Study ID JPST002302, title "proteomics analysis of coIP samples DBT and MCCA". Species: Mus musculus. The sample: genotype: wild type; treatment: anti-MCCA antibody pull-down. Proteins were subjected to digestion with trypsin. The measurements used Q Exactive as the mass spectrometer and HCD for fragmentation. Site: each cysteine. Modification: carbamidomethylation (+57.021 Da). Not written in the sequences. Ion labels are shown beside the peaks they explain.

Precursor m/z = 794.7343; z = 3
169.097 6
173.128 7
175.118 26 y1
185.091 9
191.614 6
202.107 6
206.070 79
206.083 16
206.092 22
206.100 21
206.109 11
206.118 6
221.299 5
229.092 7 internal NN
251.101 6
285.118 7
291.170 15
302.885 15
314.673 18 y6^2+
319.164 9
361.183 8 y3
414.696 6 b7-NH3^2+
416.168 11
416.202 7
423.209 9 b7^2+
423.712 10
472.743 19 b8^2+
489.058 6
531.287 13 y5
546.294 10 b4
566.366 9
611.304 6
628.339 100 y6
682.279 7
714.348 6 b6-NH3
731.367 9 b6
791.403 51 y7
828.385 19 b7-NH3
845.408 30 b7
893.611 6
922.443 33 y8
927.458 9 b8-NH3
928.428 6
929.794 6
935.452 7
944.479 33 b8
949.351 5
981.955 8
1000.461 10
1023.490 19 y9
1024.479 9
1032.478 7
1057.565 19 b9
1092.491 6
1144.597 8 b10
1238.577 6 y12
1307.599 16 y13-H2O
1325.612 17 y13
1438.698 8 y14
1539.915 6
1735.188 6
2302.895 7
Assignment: [Delta:H(2)C(2)]-KDLYANNVLSGGTTMYPGIADR, 80%; alternatively something unlisted, 20%
Precursor neutral mass: 2381.181 Da